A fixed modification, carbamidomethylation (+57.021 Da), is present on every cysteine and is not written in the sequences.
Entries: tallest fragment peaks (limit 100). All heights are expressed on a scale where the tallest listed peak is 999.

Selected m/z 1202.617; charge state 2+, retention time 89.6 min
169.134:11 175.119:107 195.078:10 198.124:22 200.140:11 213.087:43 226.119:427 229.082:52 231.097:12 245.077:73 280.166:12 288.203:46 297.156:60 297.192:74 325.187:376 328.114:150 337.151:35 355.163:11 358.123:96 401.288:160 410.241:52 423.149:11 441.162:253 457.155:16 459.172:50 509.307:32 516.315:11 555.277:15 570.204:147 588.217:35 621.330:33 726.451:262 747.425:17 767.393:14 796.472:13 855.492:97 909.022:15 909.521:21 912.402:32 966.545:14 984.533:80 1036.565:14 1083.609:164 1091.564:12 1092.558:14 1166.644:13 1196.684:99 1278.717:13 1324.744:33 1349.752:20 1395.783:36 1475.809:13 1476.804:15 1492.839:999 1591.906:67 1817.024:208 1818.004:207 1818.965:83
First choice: (ac)-ADETEPQVPAQIVEEPLDLIR
Conf.: 0.99
Taxon: Dreissena polymorpha
Interpreted peaks:
  175.119 y1
  198.124 int PQ-CO
  213.087 int ET-H2O
  226.119 int PQ
  229.082 b2
  231.097 int ET
  245.077 int DE
  288.203 y2
  297.156 int PAQ
  325.187 int PQV
  337.151 int EPQ-H2O
  355.163 int EPQ
  358.123 b3
  401.288 y3
  410.241 int PAQI
  441.162 b4-H2O
  459.172 b4
  509.307 int PAQIV
  516.315 y4
  570.204 b5-H2O
  588.217 b5
  726.451 y6
  855.492 y7
  909.022 y16²⁺
  909.521 y16²⁺ M+1
  912.402 b8
  984.533 y8
  1083.609 y9
  1196.684 y10
  1324.744 y11
  1395.783 y12
  1475.809 y13-NH3
  1476.804 y13-NH3 M+1
  1492.839 y13
  1591.906 y14
  1817.024 y16

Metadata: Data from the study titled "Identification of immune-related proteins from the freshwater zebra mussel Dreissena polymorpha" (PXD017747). Material from Dreissena polymorpha was analysed. Peptides were generated by digestion with trypsin. The peptides were measured on Q Exactive HF.